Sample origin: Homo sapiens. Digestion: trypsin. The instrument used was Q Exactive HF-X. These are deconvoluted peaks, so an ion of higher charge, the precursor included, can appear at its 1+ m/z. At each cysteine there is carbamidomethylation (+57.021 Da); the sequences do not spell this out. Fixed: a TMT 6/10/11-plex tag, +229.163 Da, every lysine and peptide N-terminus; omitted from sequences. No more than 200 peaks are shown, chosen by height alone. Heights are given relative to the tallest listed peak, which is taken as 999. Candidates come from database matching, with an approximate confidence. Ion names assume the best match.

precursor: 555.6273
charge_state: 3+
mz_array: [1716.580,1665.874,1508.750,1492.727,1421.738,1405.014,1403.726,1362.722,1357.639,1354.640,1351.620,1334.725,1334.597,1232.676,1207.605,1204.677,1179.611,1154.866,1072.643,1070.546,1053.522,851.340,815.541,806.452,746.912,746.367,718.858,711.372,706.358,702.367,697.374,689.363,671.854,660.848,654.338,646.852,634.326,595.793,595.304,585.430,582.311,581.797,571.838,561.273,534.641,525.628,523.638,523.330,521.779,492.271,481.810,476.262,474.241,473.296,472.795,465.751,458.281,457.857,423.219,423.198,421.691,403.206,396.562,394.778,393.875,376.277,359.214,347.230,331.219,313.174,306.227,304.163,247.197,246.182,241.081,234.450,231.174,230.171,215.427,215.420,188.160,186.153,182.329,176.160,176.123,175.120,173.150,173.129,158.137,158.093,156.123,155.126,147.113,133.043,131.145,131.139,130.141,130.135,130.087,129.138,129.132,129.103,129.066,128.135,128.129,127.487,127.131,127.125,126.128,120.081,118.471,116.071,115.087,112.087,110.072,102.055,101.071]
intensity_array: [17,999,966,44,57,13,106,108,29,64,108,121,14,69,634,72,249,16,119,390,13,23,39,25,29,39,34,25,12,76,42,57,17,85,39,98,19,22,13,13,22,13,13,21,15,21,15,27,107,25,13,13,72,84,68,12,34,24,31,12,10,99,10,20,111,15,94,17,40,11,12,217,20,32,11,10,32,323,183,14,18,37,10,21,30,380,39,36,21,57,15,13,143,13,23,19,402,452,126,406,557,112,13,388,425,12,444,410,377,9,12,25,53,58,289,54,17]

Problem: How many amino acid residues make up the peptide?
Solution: It has 9 residues.

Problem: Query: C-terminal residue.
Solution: Arginine [R].

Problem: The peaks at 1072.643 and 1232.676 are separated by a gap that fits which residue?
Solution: The interval measures 160.033 and matches cysteine (C) with carbamidomethylation, residue mass 160.031.

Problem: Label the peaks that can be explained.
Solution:
Q immonium: 101.071
E immonium: 102.055
R-NH3 immonium: 112.087
reporter: 126.128
reporter: 127.125
reporter: 127.131
reporter: 128.129
reporter: 128.135
reporter: 129.132
reporter: 129.138
reporter: 130.135
reporter: 130.141
reporter: 131.139
reporter: 131.145
C(cam) immonium: 133.043
y1-NH3: 158.093
y1: 175.120
y1 iso1: 176.123
intact tag: 230.171
intact tag iso1: 231.174
y2: 304.163
a1: 331.219
b1: 359.214
y7³⁺: 403.206
b2: 458.281
b4²⁺: 472.795
y7-NH3²⁺: 595.793
b3: 815.541
b5: 1072.643
a6: 1204.677
y7: 1207.605
b6: 1232.676

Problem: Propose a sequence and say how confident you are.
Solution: EVKEQCEER [very strong, 99%]